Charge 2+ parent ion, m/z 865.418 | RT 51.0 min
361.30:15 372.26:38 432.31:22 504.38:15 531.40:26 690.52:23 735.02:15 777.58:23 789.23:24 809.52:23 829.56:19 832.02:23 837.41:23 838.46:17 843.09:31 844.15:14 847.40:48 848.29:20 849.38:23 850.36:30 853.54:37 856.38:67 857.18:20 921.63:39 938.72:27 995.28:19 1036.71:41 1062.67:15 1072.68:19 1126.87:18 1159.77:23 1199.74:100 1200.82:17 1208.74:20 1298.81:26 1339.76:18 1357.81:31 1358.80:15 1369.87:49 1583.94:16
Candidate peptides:
  NFVAVYDGSSSVEDLK | secure, 99%
PTMs: none | Elemental formula: C76H116N18O28 | Intensity explained: 49% | Bonds covered: 10 of 15 | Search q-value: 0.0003 | Protein match: Neuropilin and tolloid-like protein 1 (Neto1, Q8R4I7) | Protein positions: 232-247 | Species: Mus musculus | Measured neutral mass: 1728.821 Da
Explained peaks:
b3	361.30
b4	432.31
y4	504.38
b5	531.40
y6	690.52
y14++	735.02
y7	777.58
b7	809.52
precursor-H2O++	856.38
y9	921.63
y10	1036.71
y11	1199.74
y11 isotope	1200.82
b12-H2O	1208.74
y12	1298.81
y13	1369.87
b15	1583.94

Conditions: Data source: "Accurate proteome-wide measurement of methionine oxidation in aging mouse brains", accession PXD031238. Sample origin: Mus musculus. Sample details: strain: C57BL/6; material: brain cortex. Peptides were produced with trypsin as the protease. Which instrument and fragmentation? Orbitrap Fusion Lumos and CID. MS2 resolution: low (0.5 m/z tolerance).